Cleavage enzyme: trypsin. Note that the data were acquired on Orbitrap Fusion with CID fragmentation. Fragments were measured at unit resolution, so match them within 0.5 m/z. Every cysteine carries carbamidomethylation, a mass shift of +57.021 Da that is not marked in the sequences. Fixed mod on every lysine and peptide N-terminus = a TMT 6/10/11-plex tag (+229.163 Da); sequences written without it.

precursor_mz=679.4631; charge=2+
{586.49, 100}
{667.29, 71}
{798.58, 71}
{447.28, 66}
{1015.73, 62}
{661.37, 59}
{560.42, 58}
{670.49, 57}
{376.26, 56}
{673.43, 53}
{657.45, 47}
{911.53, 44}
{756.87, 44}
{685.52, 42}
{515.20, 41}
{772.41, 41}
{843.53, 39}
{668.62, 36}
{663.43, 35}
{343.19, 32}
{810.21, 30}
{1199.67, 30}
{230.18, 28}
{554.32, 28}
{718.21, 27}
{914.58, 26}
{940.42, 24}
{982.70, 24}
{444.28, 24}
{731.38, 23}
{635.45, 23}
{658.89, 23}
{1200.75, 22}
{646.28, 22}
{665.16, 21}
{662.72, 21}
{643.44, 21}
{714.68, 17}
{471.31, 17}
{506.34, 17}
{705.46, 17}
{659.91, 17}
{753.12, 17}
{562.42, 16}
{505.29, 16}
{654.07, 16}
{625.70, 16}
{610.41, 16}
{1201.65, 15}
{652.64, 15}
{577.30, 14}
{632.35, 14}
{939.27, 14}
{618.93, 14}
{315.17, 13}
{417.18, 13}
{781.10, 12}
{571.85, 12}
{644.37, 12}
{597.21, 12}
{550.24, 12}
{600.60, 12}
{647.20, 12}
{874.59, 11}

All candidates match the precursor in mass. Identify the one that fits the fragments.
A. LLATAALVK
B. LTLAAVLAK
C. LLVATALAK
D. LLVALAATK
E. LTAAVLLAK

Option E. Matched fragment ions of the b and y series: 5 for A, 11 for B, 8 for C, 6 for D and 16 for E.

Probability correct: 99%
Assignments: a1 315.17, b1 343.19, y1 376.26, b2 444.28, y2 447.28, b3 515.20, y3 560.42, b4 586.49, p-18^2+ 670.49, y4 673.43, b5 685.52, y5 772.41, b6 798.58, y6 843.53, b7 911.53, y7 914.58, b8 982.70, y8 1015.73